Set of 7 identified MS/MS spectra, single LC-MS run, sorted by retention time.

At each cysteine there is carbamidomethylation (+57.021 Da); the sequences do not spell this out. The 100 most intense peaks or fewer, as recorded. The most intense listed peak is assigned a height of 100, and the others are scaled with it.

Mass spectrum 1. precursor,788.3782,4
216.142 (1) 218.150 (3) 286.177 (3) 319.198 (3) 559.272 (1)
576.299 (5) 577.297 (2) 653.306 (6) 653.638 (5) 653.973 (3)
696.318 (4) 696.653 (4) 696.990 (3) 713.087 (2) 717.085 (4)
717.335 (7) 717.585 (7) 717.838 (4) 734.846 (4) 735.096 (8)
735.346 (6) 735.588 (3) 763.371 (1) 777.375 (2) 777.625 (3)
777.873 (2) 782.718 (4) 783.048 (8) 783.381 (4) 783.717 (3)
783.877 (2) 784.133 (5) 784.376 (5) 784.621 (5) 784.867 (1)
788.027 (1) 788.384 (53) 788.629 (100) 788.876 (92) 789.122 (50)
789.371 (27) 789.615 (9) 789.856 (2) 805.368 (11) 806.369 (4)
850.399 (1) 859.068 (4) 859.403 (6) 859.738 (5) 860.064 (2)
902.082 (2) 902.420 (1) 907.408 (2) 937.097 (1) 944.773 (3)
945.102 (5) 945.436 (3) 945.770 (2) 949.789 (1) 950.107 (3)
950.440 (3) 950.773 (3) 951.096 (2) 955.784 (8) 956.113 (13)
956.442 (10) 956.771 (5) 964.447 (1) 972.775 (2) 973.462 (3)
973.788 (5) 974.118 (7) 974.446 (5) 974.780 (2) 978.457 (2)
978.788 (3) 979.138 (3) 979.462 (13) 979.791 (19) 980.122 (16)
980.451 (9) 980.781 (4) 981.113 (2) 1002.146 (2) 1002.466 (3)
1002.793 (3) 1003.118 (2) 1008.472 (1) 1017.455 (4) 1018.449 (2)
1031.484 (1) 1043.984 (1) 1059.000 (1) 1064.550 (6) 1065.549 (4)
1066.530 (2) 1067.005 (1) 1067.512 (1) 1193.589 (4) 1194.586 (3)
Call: TIAPQNAPRDESRGRSSFYPDGGDQETAK
Match confidence: 90%
Annotated peaks: p++++ isotope at 788.63, p++++ 2nd isotope at 788.88, p++++ at 788.38, p++++ 3rd isotope at 789.12, y26+++ isotope at 956.11, y18++ at 979.46, y8 at 805.37, y26+++ 2nd isotope at 956.44, y26+++ at 955.78, y27++++ isotope at 735.10, b21+++ isotope at 783.05, y26++++ 2nd isotope at 717.59, y26++++ isotope at 717.34, y27++++ 2nd isotope at 735.35, b10 at 1064.55, y18+++ at 653.31, b24+++ isotope at 859.40, y26+++ 3rd isotope at 956.77, y5 at 576.30, y18+++ isotope at 653.64, p-NH3++++ at 784.13, b24+++ 2nd isotope at 859.74, b26+++ isotope at 945.10, b11 at 1193.59, b24+++ at 859.07, b21+++ 2nd isotope at 783.38, y19+++ at 696.32, y19+++ isotope at 696.65, b21+++ at 782.72, y26++++ at 717.09, y8 isotope at 806.37, y26++++ 3rd isotope at 717.84, b10 isotope at 1065.55, y10 at 1017.46, y27++++ at 734.85, y3 at 319.20, b21+++ 3rd isotope at 783.72, y18+++ 2nd isotope at 653.97, b11 isotope at 1194.59, b26+++ 2nd isotope at 945.44, b26+++ at 944.77, b3 at 286.18, b27+++ isotope at 978.79, y2 at 218.15, y19+++ 2nd isotope at 696.99, b26+++ 3rd isotope at 945.77, y5 isotope at 577.30, b28+++ at 1002.15, b27+++ at 978.46, y5-NH3 at 559.27, b19-NH3++ at 1059.00, y19++ at 1043.98

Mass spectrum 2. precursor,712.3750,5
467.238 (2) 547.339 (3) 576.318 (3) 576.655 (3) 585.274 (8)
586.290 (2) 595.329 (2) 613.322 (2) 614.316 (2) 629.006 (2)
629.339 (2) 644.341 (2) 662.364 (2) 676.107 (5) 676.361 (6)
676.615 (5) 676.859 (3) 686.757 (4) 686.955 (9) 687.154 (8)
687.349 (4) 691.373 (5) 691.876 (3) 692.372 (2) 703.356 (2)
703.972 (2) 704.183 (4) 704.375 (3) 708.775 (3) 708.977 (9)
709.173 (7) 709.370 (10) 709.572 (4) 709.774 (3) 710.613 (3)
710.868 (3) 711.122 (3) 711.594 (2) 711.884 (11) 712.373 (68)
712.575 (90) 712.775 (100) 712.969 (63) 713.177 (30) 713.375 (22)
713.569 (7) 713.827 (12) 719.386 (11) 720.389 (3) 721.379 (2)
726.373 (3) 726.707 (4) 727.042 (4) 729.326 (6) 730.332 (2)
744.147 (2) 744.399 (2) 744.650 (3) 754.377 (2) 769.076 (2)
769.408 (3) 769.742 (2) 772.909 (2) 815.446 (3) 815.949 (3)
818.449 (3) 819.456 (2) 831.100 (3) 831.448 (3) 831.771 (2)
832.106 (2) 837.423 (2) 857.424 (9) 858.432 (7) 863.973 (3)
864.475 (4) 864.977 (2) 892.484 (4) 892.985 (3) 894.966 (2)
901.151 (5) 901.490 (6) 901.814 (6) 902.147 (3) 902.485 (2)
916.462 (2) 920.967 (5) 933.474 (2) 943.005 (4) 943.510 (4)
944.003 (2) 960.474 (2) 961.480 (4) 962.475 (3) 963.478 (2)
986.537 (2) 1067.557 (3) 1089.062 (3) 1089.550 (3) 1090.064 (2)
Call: [Carbamyl]-GNRVDGSKPIWKYETGPGGTSRGKPAVGDMLRK
Match confidence: 99%
Annotated peaks: p^5 2nd isotope at 712.78, p^5 isotope at 712.58, p^5 at 712.37, y6 at 719.39, p-NH3^5 2nd isotope at 709.37, p-NH3^5 at 708.98, b8 at 857.42, b5 at 585.27, p-NH3^5 isotope at 709.17, b8 isotope at 858.43, b7 at 729.33, y25+++ isotope at 901.49, y25+++ at 901.15, b12++ at 691.37, y19++ at 943.01, p-NH3^5 3rd isotope at 709.57, y19++ isotope at 943.51, y18++ at 892.48, y21+++ 2nd isotope at 727.04, y21+++ isotope at 726.71, y17++ isotope at 864.48, b12++ isotope at 691.88, y6 isotope at 720.39, y21+++ at 726.37, y4 at 547.34, y17+++ isotope at 576.66, y17++ at 863.97, y22+++ isotope at 769.41, y23+++ at 831.10, y21++ at 1089.06, p-H2O^5 at 708.78, y18++ isotope at 892.99, y17+++ at 576.32, y7 at 818.45, y16++ isotope at 815.95, b10 at 1067.56, y16++ at 815.45, b7 isotope at 730.33, y22+++ 2nd isotope at 769.74, b16++ at 916.46, y22+++ at 769.08, y5 at 662.36, y17++ 2nd isotope at 864.98, b13++ at 772.91, y32^5 at 692.37, y7 isotope at 819.46, y18+++ at 595.33, y19+++ isotope at 629.34, y9 at 986.54, y19+++ at 629.01, b14++ at 837.42

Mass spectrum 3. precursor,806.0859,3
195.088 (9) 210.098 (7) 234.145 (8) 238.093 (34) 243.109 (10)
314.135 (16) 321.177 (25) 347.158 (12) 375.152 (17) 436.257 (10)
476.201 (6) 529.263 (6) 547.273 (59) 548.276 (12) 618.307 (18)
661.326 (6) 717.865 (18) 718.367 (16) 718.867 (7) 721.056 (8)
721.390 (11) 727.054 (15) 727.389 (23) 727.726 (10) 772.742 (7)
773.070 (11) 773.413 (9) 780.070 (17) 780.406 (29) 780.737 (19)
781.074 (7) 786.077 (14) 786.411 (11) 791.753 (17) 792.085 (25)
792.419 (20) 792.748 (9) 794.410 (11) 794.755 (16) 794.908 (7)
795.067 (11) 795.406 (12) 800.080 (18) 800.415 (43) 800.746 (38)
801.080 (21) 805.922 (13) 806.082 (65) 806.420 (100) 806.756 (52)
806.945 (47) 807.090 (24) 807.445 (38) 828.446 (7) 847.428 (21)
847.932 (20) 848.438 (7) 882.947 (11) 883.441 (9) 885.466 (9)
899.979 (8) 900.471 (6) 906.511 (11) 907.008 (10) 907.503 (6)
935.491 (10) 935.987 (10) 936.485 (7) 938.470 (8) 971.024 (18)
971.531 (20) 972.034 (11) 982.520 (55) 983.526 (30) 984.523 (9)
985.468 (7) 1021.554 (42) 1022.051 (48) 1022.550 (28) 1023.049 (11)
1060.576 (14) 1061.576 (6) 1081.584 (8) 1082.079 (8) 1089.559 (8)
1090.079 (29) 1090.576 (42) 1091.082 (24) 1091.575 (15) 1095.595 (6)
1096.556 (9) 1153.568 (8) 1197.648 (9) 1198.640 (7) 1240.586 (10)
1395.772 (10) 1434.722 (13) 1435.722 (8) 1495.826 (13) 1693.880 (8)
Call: [Carbamyl]-GHHTETVFNRVLPGPIAPESSK
Match confidence: 99%
Annotated peaks: p+++ isotope at 806.42, p+++ at 806.08, y5 at 547.27, y10 at 982.52, p+++ 2nd isotope at 806.76, y19++ isotope at 1022.05, p-NH3+++ at 800.42, y19++ at 1021.55, y20++ isotope at 1090.58, p-NH3+++ isotope at 800.75, b2 at 238.09, y10 isotope at 983.53, y20++ at 1090.08, y19++ 2nd isotope at 1022.55, y3 at 321.18, y20++ 2nd isotope at 1091.08, p+++ 3rd isotope at 807.09, y20+++ isotope at 727.39, p-NH3+++ 2nd isotope at 801.08, y18++ isotope at 971.53, b12++ at 717.87, y6 at 618.31, p-H2O+++ at 800.08, y18++ at 971.02, b3 at 375.15, PES internal at 314.14, b12++ isotope at 718.37, y20++ 3rd isotope at 1091.58, y20+++ at 727.05, b12 at 1434.72, a3 at 347.16, y5 isotope at 548.28, y18++ 2nd isotope at 972.03, y21+++ isotope at 773.07, y17++ at 906.51, y19++ 3rd isotope at 1023.05, b17++ isotope at 935.99, PGPIA internal at 436.26, b17++ at 935.49, y17++ isotope at 907.01, y20+++ 2nd isotope at 727.73, y10 2nd isotope at 984.52, y9 at 885.47, b12 isotope at 1435.72, y2 at 234.15, b16++ at 899.98, b17++ 2nd isotope at 936.49, b12++ 2nd isotope at 718.87, y8 at 828.45, a2 at 210.10, y21+++ at 772.74, b11++ at 661.33, b4 at 476.20, y17++ 2nd isotope at 907.50, y11 at 1095.60, y5-H2O at 529.26

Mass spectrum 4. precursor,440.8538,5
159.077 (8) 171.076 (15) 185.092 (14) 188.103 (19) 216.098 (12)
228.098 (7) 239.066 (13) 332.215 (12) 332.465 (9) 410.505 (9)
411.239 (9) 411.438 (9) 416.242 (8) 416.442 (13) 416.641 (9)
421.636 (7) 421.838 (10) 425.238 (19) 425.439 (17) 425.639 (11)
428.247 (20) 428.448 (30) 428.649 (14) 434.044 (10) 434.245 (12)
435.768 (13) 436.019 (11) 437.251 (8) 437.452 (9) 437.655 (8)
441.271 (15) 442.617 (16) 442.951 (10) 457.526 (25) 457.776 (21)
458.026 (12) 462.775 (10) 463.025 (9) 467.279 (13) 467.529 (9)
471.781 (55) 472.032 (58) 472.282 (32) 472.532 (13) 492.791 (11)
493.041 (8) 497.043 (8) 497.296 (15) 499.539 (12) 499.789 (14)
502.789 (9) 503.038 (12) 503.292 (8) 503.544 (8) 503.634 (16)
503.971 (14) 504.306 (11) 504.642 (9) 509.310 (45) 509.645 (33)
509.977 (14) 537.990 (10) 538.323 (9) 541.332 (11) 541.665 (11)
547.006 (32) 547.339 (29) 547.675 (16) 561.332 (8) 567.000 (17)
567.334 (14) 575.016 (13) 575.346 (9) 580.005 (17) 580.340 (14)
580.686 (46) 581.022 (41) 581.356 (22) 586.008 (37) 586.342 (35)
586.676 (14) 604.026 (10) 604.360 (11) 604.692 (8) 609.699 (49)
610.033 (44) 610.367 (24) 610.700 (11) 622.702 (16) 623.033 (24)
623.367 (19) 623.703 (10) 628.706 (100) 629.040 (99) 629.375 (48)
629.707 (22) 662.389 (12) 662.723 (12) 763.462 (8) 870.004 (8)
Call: NTTGSTIAEIRRLRIEIEK
Match confidence: 90%
Annotated peaks: y16+++ at 628.71, y16+++ isotope at 629.04, y15+++ at 609.70, y16+++ 2nd isotope at 629.38, y14+++ at 580.69, y12+++ at 509.31, y15+++ isotope at 610.03, y14+++ isotope at 581.02, y12+++ isotope at 509.65, y13+++ at 547.01, y13+++ isotope at 547.34, y15+++ 2nd isotope at 610.37, y14+++ 2nd isotope at 581.36, y16+++ 3rd isotope at 629.71, a2 at 188.10, y10+++ at 442.62, y13+++ 2nd isotope at 547.68, y12+++ 2nd isotope at 509.98, y17+++ isotope at 662.72, b2 at 216.10, y17+++ at 662.39, y15+++ 3rd isotope at 610.70, y10+++ isotope at 442.95, p-NH3^5 at 437.45, p-H2O^5 at 437.25, p-NH3^5 isotope at 437.66, y12++ at 763.46

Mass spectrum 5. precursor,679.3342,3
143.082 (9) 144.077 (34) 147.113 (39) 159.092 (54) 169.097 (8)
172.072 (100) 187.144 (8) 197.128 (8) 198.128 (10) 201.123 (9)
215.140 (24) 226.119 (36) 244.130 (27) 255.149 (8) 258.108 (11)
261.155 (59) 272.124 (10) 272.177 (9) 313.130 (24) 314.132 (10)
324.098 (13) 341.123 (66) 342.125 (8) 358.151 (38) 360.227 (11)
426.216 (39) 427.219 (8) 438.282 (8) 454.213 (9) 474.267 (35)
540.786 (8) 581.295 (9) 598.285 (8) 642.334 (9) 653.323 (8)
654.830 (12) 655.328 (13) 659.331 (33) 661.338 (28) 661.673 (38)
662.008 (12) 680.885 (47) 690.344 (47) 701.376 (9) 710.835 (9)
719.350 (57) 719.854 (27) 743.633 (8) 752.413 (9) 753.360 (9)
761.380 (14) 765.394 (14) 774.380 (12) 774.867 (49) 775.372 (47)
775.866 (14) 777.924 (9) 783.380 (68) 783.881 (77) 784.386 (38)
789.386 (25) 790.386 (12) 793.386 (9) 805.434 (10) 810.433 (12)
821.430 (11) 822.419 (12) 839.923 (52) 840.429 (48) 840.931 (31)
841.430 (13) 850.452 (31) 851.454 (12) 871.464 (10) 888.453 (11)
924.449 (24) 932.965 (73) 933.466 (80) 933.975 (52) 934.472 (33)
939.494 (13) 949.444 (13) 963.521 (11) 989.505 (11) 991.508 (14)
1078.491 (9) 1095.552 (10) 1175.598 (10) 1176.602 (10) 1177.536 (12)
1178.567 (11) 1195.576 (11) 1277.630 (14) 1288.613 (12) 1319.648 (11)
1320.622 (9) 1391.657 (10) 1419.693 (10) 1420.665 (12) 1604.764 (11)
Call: [Carbamyl]-QWLQEIDRYASENVNK
Match confidence: 99%
Annotated peaks: b1 at 172.07, y15++ isotope at 933.47, y13++ isotope at 783.88, y15++ at 932.97, y13++ at 783.38, b2-NH3 at 341.12, y2 at 261.16, y12++ at 719.35, immonium W at 159.09, y14++ at 839.92, y15++ 2nd isotope at 933.98, y13-NH3++ at 774.87, y14++ isotope at 840.43, y6 at 690.34, y13-NH3++ isotope at 775.37, y1 at 147.11, y13++ 2nd isotope at 784.39, b2 at 358.15, y4 at 474.27, a1 at 144.08, y15++ 3rd isotope at 934.47, y14++ 2nd isotope at 840.93, y12++ isotope at 719.85, y2-NH3 at 244.13, y8 at 924.45, y7 at 761.38, y14++ 3rd isotope at 841.43, y11++ isotope at 655.33, y11++ at 654.83, y12-NH3 at 1420.67, y13-H2O++ at 774.38, y3 at 360.23, y10 at 1195.58, QE internal at 258.11, y12-H2O at 1419.69, b3-NH3 at 454.21, y12-NH3++ at 710.84, y10++ at 598.29, b2-NH3 isotope at 342.13

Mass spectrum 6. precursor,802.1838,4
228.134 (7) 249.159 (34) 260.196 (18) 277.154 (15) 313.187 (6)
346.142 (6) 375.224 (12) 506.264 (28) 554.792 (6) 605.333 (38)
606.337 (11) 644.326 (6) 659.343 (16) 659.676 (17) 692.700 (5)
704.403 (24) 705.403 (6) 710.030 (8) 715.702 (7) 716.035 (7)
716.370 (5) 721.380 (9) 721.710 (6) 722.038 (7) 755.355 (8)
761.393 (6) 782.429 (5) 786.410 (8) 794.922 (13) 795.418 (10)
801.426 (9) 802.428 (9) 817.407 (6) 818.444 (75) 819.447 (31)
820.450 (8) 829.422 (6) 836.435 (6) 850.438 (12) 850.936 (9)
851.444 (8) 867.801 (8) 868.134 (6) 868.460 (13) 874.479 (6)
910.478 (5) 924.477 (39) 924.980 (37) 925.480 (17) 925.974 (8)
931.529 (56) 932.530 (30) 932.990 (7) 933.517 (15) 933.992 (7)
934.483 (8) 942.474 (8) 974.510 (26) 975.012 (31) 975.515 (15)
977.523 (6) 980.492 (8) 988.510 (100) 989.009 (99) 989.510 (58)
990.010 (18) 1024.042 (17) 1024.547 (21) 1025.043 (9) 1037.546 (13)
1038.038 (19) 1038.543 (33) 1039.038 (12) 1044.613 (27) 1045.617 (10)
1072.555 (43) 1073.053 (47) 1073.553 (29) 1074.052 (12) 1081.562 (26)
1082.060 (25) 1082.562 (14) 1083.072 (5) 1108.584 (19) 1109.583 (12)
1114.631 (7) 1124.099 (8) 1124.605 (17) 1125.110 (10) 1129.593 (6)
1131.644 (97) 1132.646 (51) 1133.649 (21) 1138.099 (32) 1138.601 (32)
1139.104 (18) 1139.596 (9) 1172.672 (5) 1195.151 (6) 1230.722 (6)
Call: YILTRNFEALNARGGGNQVSLLNVVMDLK
Match confidence: 99%
Annotated peaks: b18++ at 988.51, b18++ isotope at 989.01, y10 at 1131.64, y7 at 818.44, b18++ 2nd isotope at 989.51, y8 at 931.53, y10 isotope at 1132.65, b20-H2O++ isotope at 1073.05, b20-H2O++ at 1072.56, b17++ at 924.48, y5 at 605.33, b17++ isotope at 924.98, a2 at 249.16, b19++ isotope at 1038.54, b21++ at 1138.10, b21++ isotope at 1138.60, y7 isotope at 819.45, y8 isotope at 932.53, b20-H2O++ 2nd isotope at 1073.55, y4 at 506.26, y9 at 1044.61, b20++ at 1081.56, b20++ isotope at 1082.06, y6 at 704.40, y10 2nd isotope at 1133.65, b9 at 1108.58, b19++ at 1038.04, b18++ 3rd isotope at 990.01, y2 at 260.20, b21++ 2nd isotope at 1139.10, b18+++ isotope at 659.68, b17++ 2nd isotope at 925.48, b18+++ at 659.34, b2 at 277.15, b20++ 2nd isotope at 1082.56, b8 at 1037.55, y3 at 375.22, b20-H2O++ 3rd isotope at 1074.05, b9 isotope at 1109.58, b19++ 2nd isotope at 1039.04, y5 isotope at 606.34, y9 isotope at 1045.62, b21++ 3rd isotope at 1139.60, b20+++ at 721.38, b17++ 3rd isotope at 925.97, y7 2nd isotope at 820.45, LN internal at 228.13, b20+++ 2nd isotope at 722.04, y10-NH3 at 1114.63, VMD internal at 346.14, y11 at 1230.72, b20+++ isotope at 721.71, NVV internal at 313.19, b21-NH3++ at 1129.59, y6 isotope at 705.40, b9++ at 554.79, b20++ 3rd isotope at 1083.07

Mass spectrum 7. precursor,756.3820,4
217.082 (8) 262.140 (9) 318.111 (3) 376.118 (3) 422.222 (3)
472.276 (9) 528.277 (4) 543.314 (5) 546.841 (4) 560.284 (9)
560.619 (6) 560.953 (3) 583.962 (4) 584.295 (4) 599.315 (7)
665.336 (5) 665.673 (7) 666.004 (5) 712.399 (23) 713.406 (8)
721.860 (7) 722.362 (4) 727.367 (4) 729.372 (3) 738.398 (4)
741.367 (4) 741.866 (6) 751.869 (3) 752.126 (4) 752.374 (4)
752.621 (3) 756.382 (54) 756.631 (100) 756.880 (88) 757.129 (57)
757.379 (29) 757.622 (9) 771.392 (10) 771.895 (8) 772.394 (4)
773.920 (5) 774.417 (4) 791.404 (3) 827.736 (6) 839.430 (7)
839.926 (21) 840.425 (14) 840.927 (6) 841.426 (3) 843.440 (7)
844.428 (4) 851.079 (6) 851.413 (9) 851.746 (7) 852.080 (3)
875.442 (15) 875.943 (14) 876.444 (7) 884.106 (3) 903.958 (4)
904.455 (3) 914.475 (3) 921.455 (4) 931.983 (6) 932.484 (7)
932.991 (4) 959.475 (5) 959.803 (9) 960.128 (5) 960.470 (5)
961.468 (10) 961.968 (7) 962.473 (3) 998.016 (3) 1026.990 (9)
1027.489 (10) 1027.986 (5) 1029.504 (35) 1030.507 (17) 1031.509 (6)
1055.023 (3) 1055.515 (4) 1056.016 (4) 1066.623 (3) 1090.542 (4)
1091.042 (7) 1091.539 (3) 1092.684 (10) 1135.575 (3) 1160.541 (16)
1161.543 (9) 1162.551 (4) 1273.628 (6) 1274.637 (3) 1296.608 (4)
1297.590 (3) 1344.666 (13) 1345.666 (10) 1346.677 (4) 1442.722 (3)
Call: RLEEALMADMLAHVEELARDGEAPLDK
Match confidence: 99%
Annotated peaks: p++++ isotope at 756.63, p++++ 2nd isotope at 756.88, p++++ 3rd isotope at 757.13, p++++ at 756.38, b9 at 1029.50, b6 at 712.40, y15++ at 839.93, b9 isotope at 1030.51, b10 at 1160.54, y16++ at 875.44, y15++ isotope at 840.43, y16++ isotope at 875.94, b12 at 1344.67, b12 isotope at 1345.67, y14++ at 771.39, y4 at 472.28, b26+++ isotope at 959.80, y2 at 262.14, b23+++ isotope at 851.41, b10 isotope at 1161.54, y15+++ at 560.28, b6 isotope at 713.41, y14++ isotope at 771.90, b5 at 599.32, y13++ at 721.86, b7 at 843.44, y17++ isotope at 932.48, b23+++ 2nd isotope at 851.75, y18+++ isotope at 665.67, y16++ 2nd isotope at 876.44, y20++ isotope at 1091.04, y15++ 2nd isotope at 840.93, y15+++ isotope at 560.62, b9 2nd isotope at 1031.51, y17++ at 931.98, b13++ isotope at 741.87, b23+++ at 851.08, b11 at 1273.63, y18+++ at 665.34, y18+++ 2nd isotope at 666.00, b26+++ at 959.48, y5 at 543.31, y13++ isotope at 722.36, y20+++ at 727.37, b12 2nd isotope at 1346.68, y16+++ isotope at 584.30, y17++ 2nd isotope at 932.99, p-NH3++++ at 752.13, b4 at 528.28, y20++ at 1090.54, b13++ at 741.37, b10 2nd isotope at 1162.55, p-NH3++++ isotope at 752.37, y16+++ at 583.96, y14++ 2nd isotope at 772.39, MAD internal at 318.11, y19++ at 1055.02, y15+++ 2nd isotope at 560.95, b23+++ 3rd isotope at 852.08, y13 at 1442.72, y20++ 2nd isotope at 1091.54, p-NH3++++ 2nd isotope at 752.62, y7 at 729.37, y15++ 3rd isotope at 841.43, b11 isotope at 1274.64, p-H2O++++ at 751.87, b8 at 914.48, b7++ at 422.22

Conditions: The sample under study is from Homo sapiens. Recorded for this sample: strain: U2OS; treatment: hydroxyurea; time: 24 h; extract: His10-SUMO-2 conjugate purification (denaturing). The protease here was trypsin. Peptides were fragmented with HCD.